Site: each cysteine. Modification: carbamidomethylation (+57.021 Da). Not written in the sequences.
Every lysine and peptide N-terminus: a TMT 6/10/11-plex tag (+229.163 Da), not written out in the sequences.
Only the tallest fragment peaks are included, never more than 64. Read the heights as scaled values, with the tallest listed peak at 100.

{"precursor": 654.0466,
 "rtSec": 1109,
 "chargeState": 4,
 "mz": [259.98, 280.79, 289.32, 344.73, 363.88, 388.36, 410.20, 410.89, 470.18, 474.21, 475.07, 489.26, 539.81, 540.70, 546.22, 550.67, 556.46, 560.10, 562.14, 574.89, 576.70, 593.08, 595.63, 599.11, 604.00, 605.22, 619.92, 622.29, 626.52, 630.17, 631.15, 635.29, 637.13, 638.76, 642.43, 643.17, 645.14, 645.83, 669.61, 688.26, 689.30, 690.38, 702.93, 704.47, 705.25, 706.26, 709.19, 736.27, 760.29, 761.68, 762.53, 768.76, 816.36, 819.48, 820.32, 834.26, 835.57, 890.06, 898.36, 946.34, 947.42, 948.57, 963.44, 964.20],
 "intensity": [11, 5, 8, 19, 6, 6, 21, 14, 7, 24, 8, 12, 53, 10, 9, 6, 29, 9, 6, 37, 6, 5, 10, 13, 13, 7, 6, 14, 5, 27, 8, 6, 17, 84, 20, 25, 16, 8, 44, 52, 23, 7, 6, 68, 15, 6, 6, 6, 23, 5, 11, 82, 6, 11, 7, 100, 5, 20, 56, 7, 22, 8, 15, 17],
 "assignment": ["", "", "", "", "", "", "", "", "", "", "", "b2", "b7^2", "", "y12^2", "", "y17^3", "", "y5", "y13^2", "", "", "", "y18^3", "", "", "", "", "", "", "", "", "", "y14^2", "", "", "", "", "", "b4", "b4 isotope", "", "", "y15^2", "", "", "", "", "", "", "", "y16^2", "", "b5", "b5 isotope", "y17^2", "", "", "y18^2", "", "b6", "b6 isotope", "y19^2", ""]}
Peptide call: MQAQMQMQMQGGDGDGGALGHHV, very strong
Chemical formula: C102[13C]4H170N33[15N]O35S4
Calculated monoisotopic mass: 2612.1555 Da
Bonds covered: 10 of 22
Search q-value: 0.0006
Source protein: Septin-2 (SEPTIN2, Q15019)

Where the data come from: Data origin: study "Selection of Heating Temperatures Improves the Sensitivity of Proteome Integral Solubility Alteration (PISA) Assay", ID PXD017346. The sample derives from Homo sapiens. Enzyme used for proteolysis: trypsin. Tandem mass spectra were obtained on Orbitrap Fusion by means of CID fragmentation. Fragment masses are of low resolution, good to about 0.5 m/z.